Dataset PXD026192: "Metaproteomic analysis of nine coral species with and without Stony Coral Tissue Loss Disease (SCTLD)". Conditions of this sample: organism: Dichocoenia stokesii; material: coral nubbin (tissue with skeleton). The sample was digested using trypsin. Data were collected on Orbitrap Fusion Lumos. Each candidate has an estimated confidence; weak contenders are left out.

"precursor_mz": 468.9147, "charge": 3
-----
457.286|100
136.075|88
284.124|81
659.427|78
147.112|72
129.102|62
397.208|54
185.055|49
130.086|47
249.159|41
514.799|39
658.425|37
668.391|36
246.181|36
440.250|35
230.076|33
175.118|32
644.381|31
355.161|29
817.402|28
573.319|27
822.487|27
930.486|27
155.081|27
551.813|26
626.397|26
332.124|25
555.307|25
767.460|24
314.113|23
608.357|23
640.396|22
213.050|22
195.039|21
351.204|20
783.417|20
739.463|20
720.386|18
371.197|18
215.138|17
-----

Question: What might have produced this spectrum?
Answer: DNFDLRPGMIVK
Estimated confidence: high

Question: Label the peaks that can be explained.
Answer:
129.102  y1-18
130.086  y1-17
147.112  y1
213.050  b2-17
230.076  b2
246.181  y2
457.286  y8(2+)
514.799  y9(2+)
644.381  y6

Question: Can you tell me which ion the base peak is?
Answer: The ion observed at m/z 457.286 is y8(2+). It represents the last 8 residues (LRPGMIVK), charge 2+.